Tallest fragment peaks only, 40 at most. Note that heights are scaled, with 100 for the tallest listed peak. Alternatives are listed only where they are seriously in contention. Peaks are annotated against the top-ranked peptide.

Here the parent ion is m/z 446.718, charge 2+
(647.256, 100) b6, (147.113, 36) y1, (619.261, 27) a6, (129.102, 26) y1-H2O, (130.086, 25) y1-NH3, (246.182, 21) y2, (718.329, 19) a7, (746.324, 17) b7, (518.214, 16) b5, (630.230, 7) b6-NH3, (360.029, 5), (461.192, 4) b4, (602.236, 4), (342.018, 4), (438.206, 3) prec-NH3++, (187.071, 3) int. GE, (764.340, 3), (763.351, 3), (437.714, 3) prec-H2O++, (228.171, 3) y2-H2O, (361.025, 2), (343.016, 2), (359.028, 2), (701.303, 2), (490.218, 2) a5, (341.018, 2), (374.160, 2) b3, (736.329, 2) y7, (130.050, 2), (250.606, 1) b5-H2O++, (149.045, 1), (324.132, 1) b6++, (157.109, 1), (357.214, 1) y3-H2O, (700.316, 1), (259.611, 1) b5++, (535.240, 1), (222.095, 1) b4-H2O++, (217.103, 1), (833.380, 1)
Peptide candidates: {"RGC[Carbamidomethyl]SGEVK": 0.99}
Theoretical neutral mass: 891.4233 Da
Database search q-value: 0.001
Measured neutral mass: 891.421 Da
Peptide ends: one end was not made by the enzyme

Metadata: The proteins had been digested by trypsin. The instrument was Orbitrap Exploris 480, and the fragmentation method was HCD.